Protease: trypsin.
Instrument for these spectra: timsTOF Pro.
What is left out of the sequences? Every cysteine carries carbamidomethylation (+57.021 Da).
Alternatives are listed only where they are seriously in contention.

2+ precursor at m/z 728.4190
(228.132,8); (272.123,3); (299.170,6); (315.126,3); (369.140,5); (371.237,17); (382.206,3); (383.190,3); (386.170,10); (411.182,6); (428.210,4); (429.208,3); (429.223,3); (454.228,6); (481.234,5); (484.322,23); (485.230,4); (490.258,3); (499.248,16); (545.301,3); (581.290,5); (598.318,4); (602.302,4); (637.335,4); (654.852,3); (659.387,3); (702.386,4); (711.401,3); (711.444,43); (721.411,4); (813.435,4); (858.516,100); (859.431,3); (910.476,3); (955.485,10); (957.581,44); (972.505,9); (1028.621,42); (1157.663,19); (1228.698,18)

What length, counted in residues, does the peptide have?
The peptide has 13 residues.

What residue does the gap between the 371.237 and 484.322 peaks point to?
The spacing of 113.085 matches leucine or isoleucine (L/I), whose residue mass is 113.084.

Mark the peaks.
371.237	y3
484.322	y4
711.444	y6
858.516	y7
957.581	y8
1028.621	y9
1157.663	y10
1228.698	y11
228.132	b2
299.170	b3
428.210	b4
499.248	b5
598.318	b6
859.431	b8
972.505	b9
411.182	b4-NH3
481.234	b5-H2O
581.290	b6-NH3
955.485	b9-NH3
272.123	int. AEA
315.126	int. NAE

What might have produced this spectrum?
LNAEAVFNLLPVR (secure, 99%)

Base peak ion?
The ion y7 gives the peak at m/z 858.516; it corresponds to the last 7 residues (FNLLPVR), charge 1+.

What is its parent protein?
Alpha-2-macroglobulin-P-like (LOC113048754, A0A6P6K2G3, Carassius auratus), residues 611 to 623; it is shared, with other genes numbering 1.